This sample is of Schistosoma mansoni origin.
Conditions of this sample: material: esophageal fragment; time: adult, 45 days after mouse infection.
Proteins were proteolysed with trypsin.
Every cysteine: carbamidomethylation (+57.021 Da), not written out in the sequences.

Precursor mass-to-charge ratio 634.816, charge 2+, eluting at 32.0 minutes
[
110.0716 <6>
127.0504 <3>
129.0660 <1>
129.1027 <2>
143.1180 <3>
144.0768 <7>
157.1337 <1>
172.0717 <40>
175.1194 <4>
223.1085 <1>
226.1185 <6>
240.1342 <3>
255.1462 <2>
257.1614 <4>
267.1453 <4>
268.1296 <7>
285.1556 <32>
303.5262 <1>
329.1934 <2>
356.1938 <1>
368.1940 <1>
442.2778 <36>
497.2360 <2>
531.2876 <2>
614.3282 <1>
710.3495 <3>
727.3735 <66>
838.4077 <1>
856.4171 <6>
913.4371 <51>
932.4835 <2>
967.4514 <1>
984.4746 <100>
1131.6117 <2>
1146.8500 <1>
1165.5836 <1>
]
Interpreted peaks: 129.0660 internal AG, 144.0768 a2+, 172.0717 b2+, 175.1194 y1+, 255.1462 y2-NH3+, 257.1614 a3+, 267.1453 b3-H2O+, 268.1296 b3-NH3+, 285.1556 b3+, 329.1934 y3+, 356.1938 b4+, 442.2778 y4+, 614.3282 y6+, 710.3495 y7-NH3+, 727.3735 y7+, 838.4077 y8-H2O+, 856.4171 y8+, 913.4371 y9+, 967.4514 y10-NH3+, 984.4746 y10+
Ranked matches:
* NGIAGEP(ox)GDLGPR (90%)
PTMs: oxidation on P7 | Calculated mass: 1267.6157 Da | Protein match: Putative collagen alpha-1(V) chain (G4V8A8) | Residues: 1143-1155 | Order not fixed by the main ion series: N1-G2, G8-D9, G11-P12